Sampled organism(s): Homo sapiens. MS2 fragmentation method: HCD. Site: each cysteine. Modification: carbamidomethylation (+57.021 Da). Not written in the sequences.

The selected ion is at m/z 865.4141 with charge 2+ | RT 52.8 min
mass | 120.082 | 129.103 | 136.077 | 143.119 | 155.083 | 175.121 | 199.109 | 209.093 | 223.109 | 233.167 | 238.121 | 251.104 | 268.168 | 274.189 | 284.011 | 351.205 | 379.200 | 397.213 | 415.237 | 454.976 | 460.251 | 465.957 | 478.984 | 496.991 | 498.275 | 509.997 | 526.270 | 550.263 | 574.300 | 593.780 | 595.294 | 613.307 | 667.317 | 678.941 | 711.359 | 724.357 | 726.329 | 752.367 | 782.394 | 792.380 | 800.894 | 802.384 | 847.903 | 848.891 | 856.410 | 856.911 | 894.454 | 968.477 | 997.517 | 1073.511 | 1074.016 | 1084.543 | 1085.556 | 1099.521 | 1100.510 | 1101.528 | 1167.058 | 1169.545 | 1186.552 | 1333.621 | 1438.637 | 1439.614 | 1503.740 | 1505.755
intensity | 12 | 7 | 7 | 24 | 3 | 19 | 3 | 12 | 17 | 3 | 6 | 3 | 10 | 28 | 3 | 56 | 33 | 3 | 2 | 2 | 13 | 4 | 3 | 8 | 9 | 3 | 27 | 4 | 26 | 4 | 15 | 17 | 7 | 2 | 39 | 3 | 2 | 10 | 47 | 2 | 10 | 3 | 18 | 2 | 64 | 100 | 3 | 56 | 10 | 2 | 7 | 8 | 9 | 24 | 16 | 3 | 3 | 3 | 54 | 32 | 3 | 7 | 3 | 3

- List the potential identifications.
  EPGLFSMWAHNGEVR
Posterior probability: 99%

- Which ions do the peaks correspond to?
  immonium F 120.082 | int(PG) 155.083 | y1 175.121 | a2 199.109 | b2-H2O 209.093 | int(PGL) 268.168 | y2 274.189 | b4-H2O 379.200 | b4 397.213 | int(PGLF) 415.237 | y4 460.251 | b5-H2O 526.270 | y9++ 550.263 | y5 574.300 | y10++ 593.780 | b6-H2O 613.307 | y11++ 667.317 | y6 711.359 | y13++ 752.367 | y7 782.394 | y14-NH3++ 792.380 | y14++ 800.894 | parent-H2O++ 856.410 | parent-NH3++ 856.911 | y8 968.477 | y9 1099.521 | y10 1186.552 | y11 1333.621 | b13-H2O 1438.637 | b13-NH3 1439.614 | y13 1503.740

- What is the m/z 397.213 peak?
  Peak at m/z 397.213, assigned b4: the first 4 residues (EPGL), charge 1+.